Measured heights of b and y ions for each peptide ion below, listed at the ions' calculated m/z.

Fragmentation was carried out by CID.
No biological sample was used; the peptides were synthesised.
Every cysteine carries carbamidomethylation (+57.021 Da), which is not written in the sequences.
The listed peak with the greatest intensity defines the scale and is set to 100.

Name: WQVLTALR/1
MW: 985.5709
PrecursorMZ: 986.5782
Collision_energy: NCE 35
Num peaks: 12
288.203 10 y2
315.145 67 b2
359.240 16 y3
414.214 62 b3
460.288 23 y4
527.298 28 b4
573.372 33 y5
628.345 31 b5
672.440 36 y6
699.382 88 b6
800.499 41 y7
812.466 100 b7

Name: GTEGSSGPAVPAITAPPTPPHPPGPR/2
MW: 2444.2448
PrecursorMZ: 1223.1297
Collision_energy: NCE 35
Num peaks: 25
523.299 14 y5
744.316 1 b9
801.941 2 y16++
843.384 8 b10
851.475 1 y17++
854.463 20 y8
935.520 4 y19++
955.511 2 y9
964.031 3 y20++
1007.547 2 y21++
1011.474 2 b12
1052.564 5 y10
1079.574 6 y23++
1124.558 4 b13
1144.095 1 y24++
1149.616 75 y11
1296.643 10 b15
1321.701 20 y13
1434.785 6 y14
1505.822 1 y15
1591.796 3 b18
1602.875 100 y16
1701.943 3 y17
1870.033 1 y19
1922.961 9 b21

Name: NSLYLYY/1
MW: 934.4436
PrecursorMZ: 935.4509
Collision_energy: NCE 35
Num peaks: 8
315.166 7 b3
345.145 3 y2
458.229 2 y3
478.230 11 b4
591.314 33 b5
621.292 7 y4
734.376 2 y5
754.377 100 b6

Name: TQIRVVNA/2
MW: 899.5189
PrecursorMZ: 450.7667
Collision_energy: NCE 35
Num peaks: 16
204.098 35 y2
230.114 50 b2
299.687 1 b5++
303.166 12 y3
336.214 2 y6++
343.198 11 b3
349.221 8 b6++
400.243 5 y7++
402.235 5 y4
406.243 100 b7++
499.299 9 b4
558.336 24 y5
598.367 17 b5
671.420 86 y6
697.436 90 b6
811.478 3 b7

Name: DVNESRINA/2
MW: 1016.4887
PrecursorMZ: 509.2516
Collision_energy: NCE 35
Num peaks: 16
204.098 21 y2
215.103 26 b2
317.182 12 y3
329.146 12 b3
402.204 74 y7++
407.706 4 b7++
451.738 7 y8++
458.188 28 b4
464.728 100 b8++
473.283 16 y4
545.220 7 b5
560.315 56 y5
689.358 23 y6
701.321 25 b6
803.401 81 y7
814.405 61 b7

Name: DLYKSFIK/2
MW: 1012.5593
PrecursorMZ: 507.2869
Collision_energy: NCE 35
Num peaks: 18
147.113 6 y1
229.118 20 b2
247.652 2 y4++
260.197 10 y2
311.700 2 y5++
377.692 3 b6++
392.182 10 b3
393.231 45 y6++
407.265 8 y3
434.234 5 b7++
449.773 100 y7++
494.297 58 y4
520.277 4 b4
607.309 8 b5
622.392 61 y5
754.377 17 b6
785.456 91 y6
867.461 32 b7

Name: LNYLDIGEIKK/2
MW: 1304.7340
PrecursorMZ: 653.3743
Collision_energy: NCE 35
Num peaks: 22
228.134 26 b2
275.208 6 y2
388.292 13 y3
391.198 41 b3
401.737 1 y7++
458.279 2 y8++
504.282 7 b4
517.334 9 y4
539.811 61 y9++
574.356 46 y5
596.832 54 y10++
619.309 49 b5
687.440 100 y6
732.393 8 b6
789.414 3 b7
802.467 86 y7
915.551 82 y8
918.457 12 b8
1031.541 12 b9
1078.614 72 y9
1159.636 5 b10
1192.657 3 y10